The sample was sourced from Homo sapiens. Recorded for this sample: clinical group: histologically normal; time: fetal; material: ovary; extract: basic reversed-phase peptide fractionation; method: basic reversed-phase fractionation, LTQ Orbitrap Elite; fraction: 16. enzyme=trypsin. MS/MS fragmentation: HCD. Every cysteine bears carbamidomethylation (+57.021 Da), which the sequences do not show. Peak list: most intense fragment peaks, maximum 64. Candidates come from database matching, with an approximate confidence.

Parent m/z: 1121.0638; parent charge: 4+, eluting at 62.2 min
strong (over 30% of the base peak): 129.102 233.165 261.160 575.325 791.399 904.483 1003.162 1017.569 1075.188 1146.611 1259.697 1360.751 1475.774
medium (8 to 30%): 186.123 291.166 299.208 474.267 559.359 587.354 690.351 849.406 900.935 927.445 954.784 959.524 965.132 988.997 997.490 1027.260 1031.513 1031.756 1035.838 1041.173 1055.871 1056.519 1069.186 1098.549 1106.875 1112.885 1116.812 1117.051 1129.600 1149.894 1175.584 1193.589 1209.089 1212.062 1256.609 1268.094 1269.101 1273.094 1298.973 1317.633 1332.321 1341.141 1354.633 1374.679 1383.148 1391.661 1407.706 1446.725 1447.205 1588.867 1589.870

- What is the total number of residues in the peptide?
  A total of 38 residues.

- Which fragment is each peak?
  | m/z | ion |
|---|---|
| 291.166 | y3 |
| 575.325 | y5 |
| 690.351 | y6 |
| 791.399 | y7 |
| 904.483 | y8 |
| 1017.569 | y9 |
| 1146.611 | y10 |
| 1259.697 | y11 |
| 1360.751 | y12 |
| 1475.774 | y13 |
| 1588.867 | y14 |
| 1298.973 | y32 3+ |
| 1374.679 | y35 3+ |
| 1407.706 | y36 3+ |
| 261.160 | b2 |
| 474.267 | b5 |
| 587.354 | b6 |
| 959.524 | b9 |
| 988.997 | b17 2+ |
| 1273.094 | b21 2+ |
| 1354.633 | b22 2+ |
| 1383.148 | b23 2+ |
| 1447.205 | b24 2+ |
| 965.132 | b24 3+ |
| 1041.173 | b26 3+ |
| 129.102 | y1-H2O |
| 186.123 | y2-H2O |
| 1129.600 | y10-NH3 |
| 233.165 | a2 |
| 559.359 | a6 |
| 1116.812 | precursor-NH3 4+ |
| 299.208 | int GIK |
| 1589.870 | y14 isotope |

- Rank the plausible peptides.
  LFVGGIKEDTEEHHLRDYFEEYGKIDTIEIITDRQSGK
Estimated probability: 99%
Runners-up: none close

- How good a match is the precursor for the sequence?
  The m/z should be 1121.0619 in theory, so the error is +1.7 ppm.